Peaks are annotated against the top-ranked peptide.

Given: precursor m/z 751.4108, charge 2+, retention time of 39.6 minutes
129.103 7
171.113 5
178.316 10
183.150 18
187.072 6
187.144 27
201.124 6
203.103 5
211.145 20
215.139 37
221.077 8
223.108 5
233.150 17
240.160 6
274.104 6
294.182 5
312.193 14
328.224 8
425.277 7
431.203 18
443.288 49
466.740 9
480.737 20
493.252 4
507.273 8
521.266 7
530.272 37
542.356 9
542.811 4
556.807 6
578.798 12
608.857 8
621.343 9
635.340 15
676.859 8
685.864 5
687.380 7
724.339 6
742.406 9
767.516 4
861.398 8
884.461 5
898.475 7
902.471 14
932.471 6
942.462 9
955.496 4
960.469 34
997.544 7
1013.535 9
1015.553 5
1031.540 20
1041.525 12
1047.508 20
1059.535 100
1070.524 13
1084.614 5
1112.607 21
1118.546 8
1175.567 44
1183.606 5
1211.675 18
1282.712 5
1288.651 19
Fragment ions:
233.150 → y2
443.288 → y4
542.356 → y5
724.339 → b6
861.398 → b7
431.203 → b7++
960.469 → b8
480.737 → b8++
1059.535 → b9
530.272 → b9++
578.798 → b10++
635.340 → b11++
685.864 → b12++
215.139 → y2-H2O
328.224 → y3-H2O
425.277 → y4-H2O
942.462 → b8-H2O
1041.525 → b9-H2O
521.266 → b9-H2O++
676.859 → b12-H2O++
201.124 → a2
932.471 → a8
1031.540 → a9
742.406 → precursor-H2O++
183.150 → internal PI-CO
211.145 → internal PI
294.182 → internal PIT-H2O
312.193 → internal PIT
First choice: EVSDRHHVVPITL
Reliability: 99%
Molecular formula: C66H108N20O20
Calculated monoisotopic mass: 1500.8049 Da
Share of listed intensity explained: 59%
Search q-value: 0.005
Protein: FRAS1-related extracellular matrix protein 2 (FREM2, Q5SZK8)
Position in protein: 917-929
Taxon: Homo sapiens

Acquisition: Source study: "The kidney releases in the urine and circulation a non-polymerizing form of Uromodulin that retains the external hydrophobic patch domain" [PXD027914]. Sample species: Homo sapiens. Experimental condition: method: Orbitrap Fusion Lumos, chymotrypsin digest, EThcD. The enzyme used for digestion was chymotrypsin. Note that fragmentation was by HCD.